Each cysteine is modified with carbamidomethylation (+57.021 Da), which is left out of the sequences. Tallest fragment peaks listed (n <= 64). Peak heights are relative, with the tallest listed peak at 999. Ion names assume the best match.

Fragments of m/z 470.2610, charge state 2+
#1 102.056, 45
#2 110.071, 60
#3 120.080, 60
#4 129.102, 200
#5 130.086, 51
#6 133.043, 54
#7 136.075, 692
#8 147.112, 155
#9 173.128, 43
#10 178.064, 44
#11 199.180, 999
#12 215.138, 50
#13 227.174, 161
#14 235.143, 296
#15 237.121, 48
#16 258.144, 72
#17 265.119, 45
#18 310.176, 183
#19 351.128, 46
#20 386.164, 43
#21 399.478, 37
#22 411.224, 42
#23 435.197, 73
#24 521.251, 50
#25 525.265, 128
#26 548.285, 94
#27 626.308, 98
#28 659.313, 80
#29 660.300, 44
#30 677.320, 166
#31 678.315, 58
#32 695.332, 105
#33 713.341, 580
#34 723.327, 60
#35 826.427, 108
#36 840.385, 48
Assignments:
mz,ion
147.112,y1
310.176,y2
411.224,y3
525.265,y5
626.308,y6
713.341,y7
826.427,y8
227.174,b2
129.102,y1-H2O
130.086,y1-NH3
695.332,y7-H2O
199.180,a2
237.121,int. TY-CO
265.119,int. TY
136.075,Imm-Y
Rank 1: LLSTGGTYK
Estimated probability: 70%
Lower-ranked matches: ILSTGGTYK (25%)
The I/L forms fit the peaks equally well.
Measured neutral mass: 938.507 Da

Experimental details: The proteins underwent trypsin digestion. The fragmentation method was HCD, and the measurements were made on Q Exactive.